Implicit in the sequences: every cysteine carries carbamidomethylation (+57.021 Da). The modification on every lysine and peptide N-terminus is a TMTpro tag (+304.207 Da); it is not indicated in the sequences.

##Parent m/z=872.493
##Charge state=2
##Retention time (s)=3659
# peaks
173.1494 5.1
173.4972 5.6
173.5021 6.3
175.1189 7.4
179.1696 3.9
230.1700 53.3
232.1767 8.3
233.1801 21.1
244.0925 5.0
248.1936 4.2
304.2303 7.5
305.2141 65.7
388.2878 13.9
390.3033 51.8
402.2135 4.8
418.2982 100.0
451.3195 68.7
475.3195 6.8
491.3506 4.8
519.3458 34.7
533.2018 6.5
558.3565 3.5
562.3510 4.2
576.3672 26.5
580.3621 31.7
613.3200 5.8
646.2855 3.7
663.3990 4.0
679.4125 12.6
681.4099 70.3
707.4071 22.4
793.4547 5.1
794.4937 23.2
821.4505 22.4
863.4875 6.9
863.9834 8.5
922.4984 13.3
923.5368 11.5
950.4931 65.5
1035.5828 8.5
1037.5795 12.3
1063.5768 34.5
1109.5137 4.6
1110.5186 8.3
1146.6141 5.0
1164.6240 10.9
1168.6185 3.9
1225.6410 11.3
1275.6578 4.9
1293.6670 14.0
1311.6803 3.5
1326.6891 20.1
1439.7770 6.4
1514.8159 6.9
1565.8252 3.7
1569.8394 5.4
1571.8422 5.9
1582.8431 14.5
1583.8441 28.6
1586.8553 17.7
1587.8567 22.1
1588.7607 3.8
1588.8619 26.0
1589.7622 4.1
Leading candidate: LTGMNEITEK
Confidence: confident, 99%
Formula: C63[13C]14H132N14[15N]4O24S
Monoisotopic mass: 1742.9734 Da
Intensity explained: 71%
Backbone bonds with an ion: 9 of 9
Observed mass: 1742.971 Da
Order taken from the database: none
Ion assignments:
244.0925	NE internal
305.2141	tag ion
390.3033	a1
418.2982	b1
451.3195	y1
491.3506	a2
519.3458	b2
558.3565	b3-H2O
562.3510	y2-H2O
576.3672	b3
580.3621	y2
613.3200	y8²⁺
663.3990	y3-H2O
679.4125	a4
681.4099	y3
707.4071	b4
793.4547	a5
794.4937	y4
821.4505	b5
863.4875	parent-H2O²⁺
863.9834	parent-NH3²⁺
922.4984	a6
923.5368	y5
950.4931	b6
1035.5828	a7
1037.5795	y6
1063.5768	b7
1146.6141	b8-H2O
1164.6240	b8
1168.6185	y7
1225.6410	y8
1275.6578	b9-H2O
1293.6670	b9
1326.6891	y9

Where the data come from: This sample is of Rattus norvegicus origin. Sample conditions: material: whole brain. The proteins had been digested by trypsin. Acquisition details: instrument Orbitrap Fusion, fragmentation HCD.